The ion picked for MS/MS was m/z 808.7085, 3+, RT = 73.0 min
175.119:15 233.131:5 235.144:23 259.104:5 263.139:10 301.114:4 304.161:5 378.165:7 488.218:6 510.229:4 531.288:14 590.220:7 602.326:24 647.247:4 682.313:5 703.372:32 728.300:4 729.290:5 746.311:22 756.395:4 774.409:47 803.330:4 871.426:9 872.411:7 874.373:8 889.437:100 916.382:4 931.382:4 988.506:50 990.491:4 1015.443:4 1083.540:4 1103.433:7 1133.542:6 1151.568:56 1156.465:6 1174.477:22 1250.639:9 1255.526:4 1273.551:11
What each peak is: 889.437: y8, 1151.568: y10, 988.506: y9, 774.409: y7, 703.372: y6, 602.326: y5, 235.144: int VY-28, 746.311: b8, 1174.477: b14, 175.119: y1, 531.288: y4, 1273.551: b15, 263.139: int VY, 871.426: y8-18, 1250.639: y11, 874.373: b10, 1103.433: b13, 378.165: int YVD, 590.220: b6, 872.411: y8-17, 1156.465: b14-18, 488.218: int PSM[Oxidation]GV, 682.313: b8-64, 259.104: b3, 304.161: y2, 729.290: b8-17, 1255.526: b15-18, 301.114: int GAGN[Deamidated], 803.330: b9, 756.395: y7-18, 647.247: b7, 728.300: b8-18
Putative IDs: {"SGNPSM[Oxidation]GVGAGN[Deamidated]GAVYVDATANLER": 0.95}
Modifications: oxidation on M6 and deamidation on N12 | Elemental formula: C99H158N30O39S | Calculated monoisotopic mass: 2423.1023 Da | Cleavages seen: 17 of 24 | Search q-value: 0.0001 | Protein match: Aldehyde-alcohol dehydrogenase (adhE, A0AAX1K2M4) | Protein's organism: Streptococcus mutans | Order not shown by the fragments: S1-N3, P4-M6, G11-G13, N22-L23

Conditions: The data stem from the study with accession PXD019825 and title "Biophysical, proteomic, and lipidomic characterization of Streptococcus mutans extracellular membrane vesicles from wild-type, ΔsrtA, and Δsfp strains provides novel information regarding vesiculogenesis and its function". Species sampled: Streptococcus mutans serotype C. Experimental condition: material: cytoplasmic membrane; medium: Terleckyj defined medium; genotype: srtA deletion. Proteins were subjected to digestion with trypsin. MS/MS acquired on Q Exactive HF.